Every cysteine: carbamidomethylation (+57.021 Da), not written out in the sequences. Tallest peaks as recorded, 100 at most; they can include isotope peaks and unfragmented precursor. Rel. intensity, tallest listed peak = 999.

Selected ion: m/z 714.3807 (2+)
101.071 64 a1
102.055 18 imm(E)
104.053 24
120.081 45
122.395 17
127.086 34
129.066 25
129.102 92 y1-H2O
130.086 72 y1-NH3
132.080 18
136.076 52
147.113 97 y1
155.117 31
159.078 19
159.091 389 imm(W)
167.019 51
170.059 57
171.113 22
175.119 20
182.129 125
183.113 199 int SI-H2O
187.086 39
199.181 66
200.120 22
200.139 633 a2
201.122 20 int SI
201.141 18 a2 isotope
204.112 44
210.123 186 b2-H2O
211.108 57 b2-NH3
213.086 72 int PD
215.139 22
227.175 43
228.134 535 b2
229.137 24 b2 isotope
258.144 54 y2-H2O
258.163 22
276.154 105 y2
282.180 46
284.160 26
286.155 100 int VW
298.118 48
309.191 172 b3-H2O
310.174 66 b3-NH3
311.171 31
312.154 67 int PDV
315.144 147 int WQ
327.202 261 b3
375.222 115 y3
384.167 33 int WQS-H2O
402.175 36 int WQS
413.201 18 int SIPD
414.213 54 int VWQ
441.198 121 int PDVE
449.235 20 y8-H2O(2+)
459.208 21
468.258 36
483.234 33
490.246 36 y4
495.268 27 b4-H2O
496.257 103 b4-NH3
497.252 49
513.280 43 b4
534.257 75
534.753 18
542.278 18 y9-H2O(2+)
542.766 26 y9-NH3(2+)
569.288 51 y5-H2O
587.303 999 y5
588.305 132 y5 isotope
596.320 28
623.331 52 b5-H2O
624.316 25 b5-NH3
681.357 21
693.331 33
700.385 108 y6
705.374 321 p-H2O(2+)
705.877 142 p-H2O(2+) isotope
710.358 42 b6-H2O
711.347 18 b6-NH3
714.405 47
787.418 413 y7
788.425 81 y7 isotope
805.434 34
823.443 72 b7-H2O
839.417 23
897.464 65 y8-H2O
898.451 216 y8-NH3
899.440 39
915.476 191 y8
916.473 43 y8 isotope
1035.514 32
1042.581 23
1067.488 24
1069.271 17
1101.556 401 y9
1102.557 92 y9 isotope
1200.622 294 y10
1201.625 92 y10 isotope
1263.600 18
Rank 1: QVVWQSIPDVEK
ID confidence: near certain, 99%
Other contenders: none
Calculated monoisotopic mass: 1426.7456 Da | Precursor error: +0.9 ppm | Bond coverage: 10 of 11 | Source protein: Bulb-type lectin domain-containing protein (AXG93_2277s1050, A0A176W399) | Residues the ladder does not order: Q1-V2

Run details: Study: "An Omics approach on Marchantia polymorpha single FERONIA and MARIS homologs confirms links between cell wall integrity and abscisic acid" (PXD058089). Sample from Marchantia polymorpha. Sample details: run type: fraction series; material: thallus with rhizoids; pooled conditions: Tak-1, Tak-2, Mpfer-1, Mpmri-1; extract: strong cation exchange fractionation; fraction: SCX fraction 5. Protein cleavage by trypsin. Tandem mass spectra were obtained on Q Exactive Plus by means of HCD fragmentation.